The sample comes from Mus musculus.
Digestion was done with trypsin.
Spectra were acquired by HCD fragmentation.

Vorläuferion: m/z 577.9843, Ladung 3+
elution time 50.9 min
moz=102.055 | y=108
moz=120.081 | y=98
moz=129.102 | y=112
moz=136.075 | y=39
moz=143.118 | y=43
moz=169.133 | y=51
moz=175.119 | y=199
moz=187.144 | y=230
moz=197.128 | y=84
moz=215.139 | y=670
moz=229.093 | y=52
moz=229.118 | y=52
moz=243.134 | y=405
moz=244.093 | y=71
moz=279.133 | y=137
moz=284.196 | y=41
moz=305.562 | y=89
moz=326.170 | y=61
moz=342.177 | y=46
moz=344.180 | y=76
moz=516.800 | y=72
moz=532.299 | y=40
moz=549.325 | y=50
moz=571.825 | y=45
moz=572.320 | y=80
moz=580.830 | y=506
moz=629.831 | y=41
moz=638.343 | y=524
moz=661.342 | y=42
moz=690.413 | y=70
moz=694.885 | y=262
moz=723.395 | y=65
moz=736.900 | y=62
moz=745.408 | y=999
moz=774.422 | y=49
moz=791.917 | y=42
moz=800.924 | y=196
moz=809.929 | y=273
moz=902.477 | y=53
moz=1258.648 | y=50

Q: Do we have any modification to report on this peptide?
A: The answer is no.

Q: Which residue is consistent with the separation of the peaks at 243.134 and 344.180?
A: The difference is 101.046, which corresponds to threonine (T), residue mass 101.048.

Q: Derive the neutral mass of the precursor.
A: 1730.931 Da [(m/z − 1.00728) × 3].

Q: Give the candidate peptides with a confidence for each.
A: LETIDQLQLEFARR
Match confidence: 99%
Other contenders: none in contention

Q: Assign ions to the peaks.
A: 102.055 = immonium E; 120.081 = immonium F; 175.119 = y1; 215.139 = a2; 229.118 = internal-ID; 243.134 = b2; 244.093 = internal-DQ; 326.170 = b3-H2O; 344.180 = b3; 516.800 = y8^2; 532.299 = y4-NH3; 549.325 = y4; 571.825 = y9-H2O^2; 580.830 = y9^2; 629.831 = y10-NH3^2; 638.343 = y10^2; 661.342 = y5-NH3; 694.885 = y11^2; 736.900 = y12-NH3^2; 745.408 = y12^2; 774.422 = y6-NH3; 800.924 = y13-H2O^2; 809.929 = y13^2; 902.477 = y7-NH3; 1258.648 = y10-NH3

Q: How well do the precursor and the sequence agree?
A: From the calculated m/z, 577.9845, an error of -0.3 ppm follows.

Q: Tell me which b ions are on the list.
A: b2 and b3.

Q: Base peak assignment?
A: m/z: 745.408 | Ion: y12^2 | Description: the last 12 residues (TIDQLQLEFARR), charge 2+

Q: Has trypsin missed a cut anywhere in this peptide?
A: Uncut after R13; total 1.